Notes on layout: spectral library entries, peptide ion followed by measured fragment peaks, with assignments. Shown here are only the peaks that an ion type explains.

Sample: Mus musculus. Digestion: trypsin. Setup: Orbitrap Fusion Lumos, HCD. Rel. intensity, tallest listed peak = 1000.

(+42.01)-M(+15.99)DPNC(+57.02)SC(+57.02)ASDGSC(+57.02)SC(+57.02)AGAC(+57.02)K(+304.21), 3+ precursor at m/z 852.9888
611.350	1000 y2
739.408	901 y4
451.320	751 y1
190.053	611 b1
810.445	392 y5
682.387	305 y3
212.103	252 int PN
372.133	198 int PNC(+57.02)
305.080	183 b2
676.205	174 b5
327.130	166 int DPN
306.179	155 y2++
305.214	139 whole tag
970.474	128 y6
248.070	127 int C(+57.02)S
459.165	107 int PNC(+57.02)S
1057.506	102 y7
487.160	95 int DPNC(+57.02)
289.096	94 int C(+57.02)AG
408.100	91 int C(+57.02)SC(+57.02)
232.075	90 int C(+57.02)A
241.082	84 b2-CH4SO
319.107	83 int SC(+57.02)A
390.090	72 int C(+57.02)SC(+57.02)-H2O
690.232	71 int PNC(+57.02)SC(+57.02)A
204.080	70 int C(+57.02)A-CO
213.087	69 int DP
Assignment confidence: very strong

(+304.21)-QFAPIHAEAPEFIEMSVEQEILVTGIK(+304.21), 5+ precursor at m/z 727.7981
451.320	1000 y1
635.349	773 b9++
821.930	750 b12++
748.396	629 b11++
621.425	455 y3
722.472	433 y4
599.830	303 b8++
120.081	297 F immonium
878.472	284 b13++
942.993	278 b14++
564.404	216 y2
1043.023	148 b16-H2O++
1269.689	148 b9
861.514	146 b5
258.108	134 int EQ
499.791	120 b6++
821.541	118 y5
240.098	114 int EQ-H2O
651.378	106 b3
535.309	99 b7++
369.141	81 int EQE-H2O
243.134	77 int IE
374.171	75 int PEF
1198.652	70 b8
934.625	70 y6
387.151	68 int EQE
230.113	66 int EQ-CO
305.214	56 whole tag
227.102	53 int PE
1093.059	51 b17-NH3++
Assignment confidence: very strong

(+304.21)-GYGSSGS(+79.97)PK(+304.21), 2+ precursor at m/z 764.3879
548.372	1000 y2
882.425	546 b7-H3PO4
305.214	401 whole tag
715.398	392 prec-H3PO4++
451.319	234 y1
674.414	148 y4-H3PO4
362.236	136 b1
756.382	134 b5
525.299	134 b2
669.351	118 b4
813.404	101 b6
979.474	88 b8-H3PO4
582.319	84 b3
497.304	80 a2
Assignment confidence: very strong

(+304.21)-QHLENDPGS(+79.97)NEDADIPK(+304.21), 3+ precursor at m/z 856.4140
548.372	1000 y2
1041.526	403 b6
451.319	218 y1
570.331	202 b2
433.273	150 b1
521.267	148 b6++
683.415	109 b3
661.456	106 y3
305.214	91 whole tag
812.457	81 b4
926.500	79 b5
285.669	65 b2++
274.690	52 y2++
776.483	52 y4
542.336	45 a2
1023.517	42 b6-H2O
811.870	42 b12-H3PO4++
406.732	39 b4++
1024.503	38 b6-NH3
904.904	37 b14-H3PO4++
847.519	37 y5
962.545	34 y6
714.867	34 y11-H3PO4++
655.421	33 a3
512.262	31 b6-H2O++
754.357	29 b11-H3PO4++
512.756	29 b6-NH3++
Assignment confidence: very strong